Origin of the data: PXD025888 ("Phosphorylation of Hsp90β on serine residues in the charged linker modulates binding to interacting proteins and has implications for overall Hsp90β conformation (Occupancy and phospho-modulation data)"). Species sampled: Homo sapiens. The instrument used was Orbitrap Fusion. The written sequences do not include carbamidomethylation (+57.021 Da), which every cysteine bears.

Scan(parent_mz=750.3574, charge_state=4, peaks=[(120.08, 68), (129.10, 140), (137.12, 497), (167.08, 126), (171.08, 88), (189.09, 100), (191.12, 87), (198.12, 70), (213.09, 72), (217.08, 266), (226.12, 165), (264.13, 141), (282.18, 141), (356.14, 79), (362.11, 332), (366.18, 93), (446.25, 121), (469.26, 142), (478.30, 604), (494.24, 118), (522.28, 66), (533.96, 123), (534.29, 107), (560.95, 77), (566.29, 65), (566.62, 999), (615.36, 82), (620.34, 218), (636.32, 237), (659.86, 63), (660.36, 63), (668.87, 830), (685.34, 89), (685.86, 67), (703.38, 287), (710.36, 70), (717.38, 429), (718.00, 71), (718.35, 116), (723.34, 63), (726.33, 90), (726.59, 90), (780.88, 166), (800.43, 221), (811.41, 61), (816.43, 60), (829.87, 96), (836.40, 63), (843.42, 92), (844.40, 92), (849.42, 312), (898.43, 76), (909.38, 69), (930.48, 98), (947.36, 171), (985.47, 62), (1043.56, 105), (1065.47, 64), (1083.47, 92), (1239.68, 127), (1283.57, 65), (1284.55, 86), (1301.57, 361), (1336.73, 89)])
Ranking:
1. AFK(+8)PEETSSNSDPPS(ph)PPVLNNSHPVPR(+10) (very high)
PTMs: a heavy SILAC label on K3, phosphorylation on S15 and a heavy SILAC label on R27; Elemental formula: C114[13C]12H195N30[15N]6O46P; Precursor error: +0.5 ppm; Explained intensity: 60%; Backbone bonds with an ion: 13 of 26; Neutral mass: 2997.400 Da
Peak identities:
566.62	y15^3+
668.87	y12^2+
478.30	y4
1301.57	b12
362.11	PPS(ph) internal
849.42	y15^2+
703.38	y13-H3PO4^2+
800.43	y15-H3PO4^2+
620.34	y11^2+
282.18	y2
1239.68	y11
446.25	y12^3+
1043.56	y9
189.09	TS internal
930.48	y8
1083.47	b20-NH3^2+
1336.73	y12
171.08	TS-H2O internal
191.12	a2
1284.55	b12-NH3
615.36	y5
356.14	PEE internal
898.43	b8
213.09	DP internal
710.36	b6
120.08	F immonium
522.28	y9^2+
1283.57	b12-H2O
660.36	y12-NH3^2+
659.86	y12-H2O^2+
985.47	b9
811.41	b7
816.43	y7